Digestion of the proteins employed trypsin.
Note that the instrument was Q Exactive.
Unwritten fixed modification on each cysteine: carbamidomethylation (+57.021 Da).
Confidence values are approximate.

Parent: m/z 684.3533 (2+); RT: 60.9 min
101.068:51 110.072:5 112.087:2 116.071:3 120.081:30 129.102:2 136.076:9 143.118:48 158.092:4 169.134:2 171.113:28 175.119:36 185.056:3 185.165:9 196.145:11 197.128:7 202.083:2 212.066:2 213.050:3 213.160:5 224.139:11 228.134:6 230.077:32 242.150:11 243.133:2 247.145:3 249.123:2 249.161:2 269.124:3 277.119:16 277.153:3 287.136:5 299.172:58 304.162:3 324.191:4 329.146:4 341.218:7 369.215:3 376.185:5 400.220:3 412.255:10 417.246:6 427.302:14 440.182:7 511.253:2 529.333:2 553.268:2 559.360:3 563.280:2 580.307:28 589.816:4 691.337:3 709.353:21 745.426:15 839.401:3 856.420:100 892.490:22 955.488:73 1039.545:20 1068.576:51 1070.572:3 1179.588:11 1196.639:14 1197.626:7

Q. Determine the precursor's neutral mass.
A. Multiplying (m/z − 1.00728) by 2 gives a neutral mass of 1366.692 Da.

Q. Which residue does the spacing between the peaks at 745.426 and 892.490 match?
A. The residue matching the gap of 147.064 is phenylalanine (F), residue mass 147.068.

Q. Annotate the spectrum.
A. 175.12 (y(1)), 559.36 (y(5)), 745.43 (y(7)), 892.49 (y(8)), 1039.55 (y(9)), 230.08 (b(2)), 329.15 (b(3)), 158.09 (y(1)-NH3), 212.07 (b(2)-H2O), 213.05 (b(2)-NH3), 202.08 (a(2)), 112.09 (imm(R-NH3)), 120.08 (imm(F))

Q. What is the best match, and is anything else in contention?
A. DNVFFGEITAVR
Match probability: 0.99
Likely also present: AVQLVFEYLER (2+, m/z 683.87): 171.11 (b(2)), 299.17 (b(3)), 304.16 (y(2)), 412.26 (b(4)), 417.25 (y(3)), 580.31 (y(4)), 709.35 (y(5)), 856.42 (y(6)), 955.49 (y(7)), 1068.58 (y(8))